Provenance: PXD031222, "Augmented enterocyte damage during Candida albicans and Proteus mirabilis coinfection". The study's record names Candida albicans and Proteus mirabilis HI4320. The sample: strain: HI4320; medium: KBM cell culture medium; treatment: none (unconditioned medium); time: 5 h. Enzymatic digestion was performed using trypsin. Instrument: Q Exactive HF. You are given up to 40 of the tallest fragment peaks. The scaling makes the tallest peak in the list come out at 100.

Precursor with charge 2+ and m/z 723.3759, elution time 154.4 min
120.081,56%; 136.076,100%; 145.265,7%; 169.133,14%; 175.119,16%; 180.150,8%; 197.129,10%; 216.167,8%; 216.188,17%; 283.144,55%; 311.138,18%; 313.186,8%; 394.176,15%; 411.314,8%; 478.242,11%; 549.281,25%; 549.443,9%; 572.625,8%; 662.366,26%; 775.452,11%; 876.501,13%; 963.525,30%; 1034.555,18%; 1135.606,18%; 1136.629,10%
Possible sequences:
* YFTASTLLAAMTR | 99%
Mods: none
Formula: C65H104N16O19S
Error: -0.8 ppm
Bonds covered: 9 of 12
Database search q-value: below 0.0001
From protein: DNA topoisomerase (traE, B1VJ64)
Protein positions: 491-503
Taxon: Proteus mirabilis
Observed mass: 1444.737 Da
Order taken from the database: Y1-F2, A10-T12
Interpreted peaks:
120.081,56% "Imm-F"; 136.076,100% "Imm-Y"; 145.265,7% "n/a"; 169.133,14% "n/a"; 175.119,16% "y1"; 180.150,8% "n/a"; 197.129,10% "n/a"; 216.167,8% "n/a"; 216.188,17% "n/a"; 283.144,55% "a2"; 311.138,18% "b2"; 313.186,8% "n/a"; 394.176,15% "b3-H2O"; 411.314,8% "n/a"; 478.242,11% "y4"; 549.281,25% "y5"; 549.443,9% "n/a"; 572.625,8% "n/a"; 662.366,26% "y6"; 775.452,11% "y7"; 876.501,13% "y8"; 963.525,30% "y9"; 1034.555,18% "y10"; 1135.606,18% "y11"; 1136.629,10% "n/a"